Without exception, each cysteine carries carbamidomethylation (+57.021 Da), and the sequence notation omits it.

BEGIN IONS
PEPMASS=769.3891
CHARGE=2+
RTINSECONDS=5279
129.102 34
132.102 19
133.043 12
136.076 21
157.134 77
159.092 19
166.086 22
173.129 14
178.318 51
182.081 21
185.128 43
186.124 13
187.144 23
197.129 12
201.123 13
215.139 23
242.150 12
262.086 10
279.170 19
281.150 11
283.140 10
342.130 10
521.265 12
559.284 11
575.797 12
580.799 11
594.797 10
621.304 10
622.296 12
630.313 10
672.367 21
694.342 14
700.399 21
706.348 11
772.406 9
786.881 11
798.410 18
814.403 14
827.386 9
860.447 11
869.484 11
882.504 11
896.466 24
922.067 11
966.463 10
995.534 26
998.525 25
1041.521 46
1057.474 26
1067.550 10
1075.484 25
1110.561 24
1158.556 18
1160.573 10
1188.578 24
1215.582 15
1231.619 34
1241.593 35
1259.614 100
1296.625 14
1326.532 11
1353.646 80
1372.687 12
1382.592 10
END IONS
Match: ALGGEDVRVTCTLF (0.99)
Mods: only the fixed ones; Formula: C66H108N18O22S; Matched intensity: 50%; Cleavages seen: 10 of 13; Organism: Bos taurus; Termini: one end was not made by the enzyme; Order taken from the database: A1-L2, G4-E5, V9-T10
Annotated peaks:
166.086 y1
279.170 y2
896.466 y7
995.534 y8
1110.561 y9
1296.625 y11
1353.646 y12
185.128 b2
242.150 b3
798.410 b8
998.525 b10
1158.556 b11
1259.614 b12
1372.687 b13
1241.593 b12-H2O
621.304 b12-H2O++
157.134 a2
173.129 int. VT-CO
187.144 int. TL-CO
197.129 int. TL-H2O
201.123 int. VT
215.139 int. TL
262.086 int. TC
133.043 imm(C(cam))

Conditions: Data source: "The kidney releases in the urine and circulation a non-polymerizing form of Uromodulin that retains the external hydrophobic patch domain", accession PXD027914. The sample material stems from Homo sapiens. Cleavage enzyme: chymotrypsin. MS2 fragmentation method: HCD.